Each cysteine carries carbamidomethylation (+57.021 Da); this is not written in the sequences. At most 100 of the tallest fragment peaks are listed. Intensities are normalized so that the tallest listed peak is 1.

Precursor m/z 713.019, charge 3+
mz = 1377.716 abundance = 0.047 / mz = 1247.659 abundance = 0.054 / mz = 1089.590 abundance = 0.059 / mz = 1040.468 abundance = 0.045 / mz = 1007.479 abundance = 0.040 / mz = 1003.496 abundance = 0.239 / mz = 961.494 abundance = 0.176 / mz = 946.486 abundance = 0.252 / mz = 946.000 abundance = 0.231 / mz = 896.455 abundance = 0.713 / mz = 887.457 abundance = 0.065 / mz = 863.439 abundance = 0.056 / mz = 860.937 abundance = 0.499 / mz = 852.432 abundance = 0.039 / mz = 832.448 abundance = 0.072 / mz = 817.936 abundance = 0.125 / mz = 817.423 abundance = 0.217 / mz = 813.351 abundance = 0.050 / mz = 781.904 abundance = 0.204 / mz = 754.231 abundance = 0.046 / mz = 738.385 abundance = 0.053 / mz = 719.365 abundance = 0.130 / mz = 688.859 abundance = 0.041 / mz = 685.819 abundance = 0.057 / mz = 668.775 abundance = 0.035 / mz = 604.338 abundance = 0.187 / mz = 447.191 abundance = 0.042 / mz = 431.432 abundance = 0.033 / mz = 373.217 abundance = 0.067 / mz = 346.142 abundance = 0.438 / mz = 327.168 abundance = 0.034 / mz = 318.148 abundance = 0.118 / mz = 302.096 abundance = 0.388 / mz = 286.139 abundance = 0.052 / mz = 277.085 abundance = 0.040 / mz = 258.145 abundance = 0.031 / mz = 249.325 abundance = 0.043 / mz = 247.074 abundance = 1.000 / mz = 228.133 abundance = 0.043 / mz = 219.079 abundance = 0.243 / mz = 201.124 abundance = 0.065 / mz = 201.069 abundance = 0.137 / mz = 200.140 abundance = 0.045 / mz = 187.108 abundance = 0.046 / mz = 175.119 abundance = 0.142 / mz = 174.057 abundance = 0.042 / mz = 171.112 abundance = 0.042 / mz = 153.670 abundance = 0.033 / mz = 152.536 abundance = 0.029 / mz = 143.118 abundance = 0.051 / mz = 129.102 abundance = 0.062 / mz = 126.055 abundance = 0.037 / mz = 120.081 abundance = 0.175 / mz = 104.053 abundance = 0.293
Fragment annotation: 247.074 -> b2, 896.455 -> y17^2+, 860.937 -> y16^2+, 346.142 -> b3, 104.053 -> imm. M, 219.079 -> a2, 1003.496 -> y19^2+, 946.000 -> y18^2+, 817.423 -> y15^2+, 781.904 -> y14^2+, 604.338 -> y5, 961.494 -> y8, 175.119 -> y1, 719.365 -> y6, 318.148 -> a3, 832.448 -> y7, 887.457 -> y17-18^2+, 1089.590 -> y9, 1247.659 -> y11, 738.385 -> y13^2+, 286.139 -> int(DVA), 143.118 -> int(VA-28), 187.108 -> int(SV), 200.140 -> int(AK), 171.112 -> int(VA), 688.859 -> y12^2+, 852.432 -> y16-17^2+, 258.145 -> int(KE)
Candidate sequences: {"MDVASASVESAKELDSQTIR": 0.99}
Chemical formula: C87H149N25O35S
Monoisotopic mass: 2136.0369 Da
Intensity explained: 73%
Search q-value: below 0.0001
From protein: Cell shape-determining protein MreB (mreB, A0A3S6QNM2)
Taxon: Liquorilactobacillus hordei

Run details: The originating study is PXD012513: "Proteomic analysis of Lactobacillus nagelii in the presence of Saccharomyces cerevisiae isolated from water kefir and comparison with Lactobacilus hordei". The sample: organism: Liquorilactobacillus hordei; strain: TMW 1.1822; material: whole culture cells; treatment: none (single culture); time: 10 hour; medium: water kefir medium. Digested with trypsin. Instrument: Q Exactive HF, HCD.